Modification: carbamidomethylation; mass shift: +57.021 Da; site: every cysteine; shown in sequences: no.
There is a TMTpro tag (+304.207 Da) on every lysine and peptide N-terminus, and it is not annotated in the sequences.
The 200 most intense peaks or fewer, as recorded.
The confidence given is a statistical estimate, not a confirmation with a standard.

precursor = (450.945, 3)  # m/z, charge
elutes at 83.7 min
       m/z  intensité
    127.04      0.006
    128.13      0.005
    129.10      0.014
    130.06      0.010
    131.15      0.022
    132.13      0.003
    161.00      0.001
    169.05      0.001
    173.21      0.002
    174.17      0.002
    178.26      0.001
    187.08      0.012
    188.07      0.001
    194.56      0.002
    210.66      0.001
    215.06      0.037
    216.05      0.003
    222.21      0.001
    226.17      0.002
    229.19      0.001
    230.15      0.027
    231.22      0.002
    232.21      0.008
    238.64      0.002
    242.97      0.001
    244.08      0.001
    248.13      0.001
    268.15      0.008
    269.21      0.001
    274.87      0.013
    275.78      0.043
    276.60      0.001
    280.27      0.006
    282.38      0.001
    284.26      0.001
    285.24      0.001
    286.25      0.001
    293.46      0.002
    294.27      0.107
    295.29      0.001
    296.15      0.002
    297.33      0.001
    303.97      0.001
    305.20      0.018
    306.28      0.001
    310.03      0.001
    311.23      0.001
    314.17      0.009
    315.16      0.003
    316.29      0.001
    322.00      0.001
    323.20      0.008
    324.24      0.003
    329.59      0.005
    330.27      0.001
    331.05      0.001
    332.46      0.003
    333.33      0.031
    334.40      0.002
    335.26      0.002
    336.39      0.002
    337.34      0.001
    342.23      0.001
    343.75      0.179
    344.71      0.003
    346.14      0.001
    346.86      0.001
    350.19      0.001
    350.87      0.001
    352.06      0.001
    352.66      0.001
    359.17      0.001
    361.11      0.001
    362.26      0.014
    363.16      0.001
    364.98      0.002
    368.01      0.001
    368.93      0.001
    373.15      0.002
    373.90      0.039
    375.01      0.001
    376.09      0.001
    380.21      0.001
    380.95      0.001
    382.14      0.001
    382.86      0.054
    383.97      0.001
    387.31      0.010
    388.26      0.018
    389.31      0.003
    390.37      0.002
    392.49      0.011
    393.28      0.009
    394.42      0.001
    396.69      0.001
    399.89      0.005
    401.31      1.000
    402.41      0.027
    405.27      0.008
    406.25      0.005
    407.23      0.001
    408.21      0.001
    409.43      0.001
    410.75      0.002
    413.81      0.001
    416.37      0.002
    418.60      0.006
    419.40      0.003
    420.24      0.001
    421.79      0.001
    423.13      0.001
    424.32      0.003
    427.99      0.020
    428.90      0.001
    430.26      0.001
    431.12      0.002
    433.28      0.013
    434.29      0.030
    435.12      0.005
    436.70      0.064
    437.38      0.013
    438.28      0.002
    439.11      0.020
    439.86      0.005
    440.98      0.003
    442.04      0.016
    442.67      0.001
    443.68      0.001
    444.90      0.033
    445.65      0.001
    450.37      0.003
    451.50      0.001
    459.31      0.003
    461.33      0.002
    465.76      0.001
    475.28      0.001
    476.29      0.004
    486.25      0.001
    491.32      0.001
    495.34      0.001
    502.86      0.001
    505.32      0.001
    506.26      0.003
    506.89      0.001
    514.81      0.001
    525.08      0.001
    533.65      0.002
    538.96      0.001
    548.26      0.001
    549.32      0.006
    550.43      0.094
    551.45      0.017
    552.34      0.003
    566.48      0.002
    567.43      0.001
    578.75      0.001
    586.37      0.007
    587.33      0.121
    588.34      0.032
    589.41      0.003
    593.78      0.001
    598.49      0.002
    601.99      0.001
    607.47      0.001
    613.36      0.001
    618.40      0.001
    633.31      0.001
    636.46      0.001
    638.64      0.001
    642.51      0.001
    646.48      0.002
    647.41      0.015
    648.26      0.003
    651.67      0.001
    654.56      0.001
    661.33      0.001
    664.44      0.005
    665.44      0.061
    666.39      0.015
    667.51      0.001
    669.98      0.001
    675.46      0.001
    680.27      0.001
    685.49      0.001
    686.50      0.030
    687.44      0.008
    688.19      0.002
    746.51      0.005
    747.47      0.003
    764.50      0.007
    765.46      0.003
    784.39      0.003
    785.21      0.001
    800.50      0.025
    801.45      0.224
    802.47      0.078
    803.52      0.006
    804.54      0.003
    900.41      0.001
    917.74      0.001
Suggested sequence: GPQVDVK (98%)
PTMs: only the fixed ones
Calculated mass: 1349.8164 Da
Intensity explained: 75%
Cleavages seen: 4 of 6
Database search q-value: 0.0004
Neutral mass: 1349.813 Da
Residues whose order the peaks leave open: G1-P2, V6-K7
Fragment annotation: 550.43 y2 +VK | 275.78 y2++ | 665.44 y3 +D | 333.33 y3++ | 382.86 y4++ +V | 230.15 b2++ +GP | 587.33 b3 +Q | 294.27 b3++ | 686.50 b4 +V | 343.75 b4++ | 801.45 b5 +D | 401.31 b5++ | 434.29 y1-NH3 | 373.90 y4-H2O++ | 435.12 y1-NH3 M+1 | 551.45 y2 M+1 | 588.34 b3 M+1 | 666.39 y3 M+1 | 687.44 b4 M+1 | 802.47 b5 M+1

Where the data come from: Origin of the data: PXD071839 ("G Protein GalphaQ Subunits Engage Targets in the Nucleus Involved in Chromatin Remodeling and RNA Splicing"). In terms of species, the sample is from Homo sapiens. Proteins were cut into peptides with trypsin. Instrument and fragmentation method: Orbitrap Fusion, CID. The fragment scans are low resolution (about ±0.5 m/z).